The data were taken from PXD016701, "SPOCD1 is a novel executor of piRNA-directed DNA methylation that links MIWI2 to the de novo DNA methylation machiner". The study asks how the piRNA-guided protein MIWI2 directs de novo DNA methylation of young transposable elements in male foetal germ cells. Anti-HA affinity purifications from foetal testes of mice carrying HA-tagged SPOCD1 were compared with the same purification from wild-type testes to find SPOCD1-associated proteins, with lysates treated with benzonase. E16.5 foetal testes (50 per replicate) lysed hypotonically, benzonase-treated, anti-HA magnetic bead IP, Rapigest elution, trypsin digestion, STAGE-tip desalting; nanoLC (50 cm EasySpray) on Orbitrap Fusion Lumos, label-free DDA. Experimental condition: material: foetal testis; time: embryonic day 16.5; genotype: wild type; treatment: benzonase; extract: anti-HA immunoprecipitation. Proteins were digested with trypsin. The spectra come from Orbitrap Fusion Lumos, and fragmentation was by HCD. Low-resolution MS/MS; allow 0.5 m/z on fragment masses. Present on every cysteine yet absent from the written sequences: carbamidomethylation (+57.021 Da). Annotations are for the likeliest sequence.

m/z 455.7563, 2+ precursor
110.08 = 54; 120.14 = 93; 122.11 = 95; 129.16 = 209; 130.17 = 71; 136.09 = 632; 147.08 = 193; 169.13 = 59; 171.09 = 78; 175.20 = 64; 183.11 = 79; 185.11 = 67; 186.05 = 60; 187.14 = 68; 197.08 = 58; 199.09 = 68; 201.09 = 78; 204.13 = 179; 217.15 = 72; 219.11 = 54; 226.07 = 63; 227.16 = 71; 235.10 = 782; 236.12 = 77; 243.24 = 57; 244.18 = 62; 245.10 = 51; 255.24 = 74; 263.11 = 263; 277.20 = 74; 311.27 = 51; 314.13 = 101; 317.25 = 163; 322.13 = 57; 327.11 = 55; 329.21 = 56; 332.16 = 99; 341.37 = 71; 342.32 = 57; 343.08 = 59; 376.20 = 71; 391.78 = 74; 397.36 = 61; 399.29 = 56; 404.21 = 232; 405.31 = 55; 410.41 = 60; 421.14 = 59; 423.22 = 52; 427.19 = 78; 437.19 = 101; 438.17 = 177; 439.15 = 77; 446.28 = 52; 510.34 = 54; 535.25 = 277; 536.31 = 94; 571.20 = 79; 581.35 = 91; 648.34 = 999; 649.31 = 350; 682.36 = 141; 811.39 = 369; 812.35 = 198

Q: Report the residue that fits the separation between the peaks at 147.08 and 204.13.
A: The residue matching the gap of 57.05 is glycine (G), residue mass 57.02.

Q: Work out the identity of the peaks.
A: y1-H2O = 129.16, imm. Y = 136.09, y1 = 147.08, y2-NH3 = 187.14, y2 = 204.13, a2 = 235.10, b2 = 263.11, y3 = 317.25, b3 = 376.20, y4 = 404.21, y4 M+1 = 405.31, y5 = 535.25, y5 M+1 = 536.31, y6 = 648.34, y6 M+1 = 649.31, y7 = 811.39, y7 M+1 = 812.35

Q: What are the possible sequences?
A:
#1 VYLMSLGK (99%)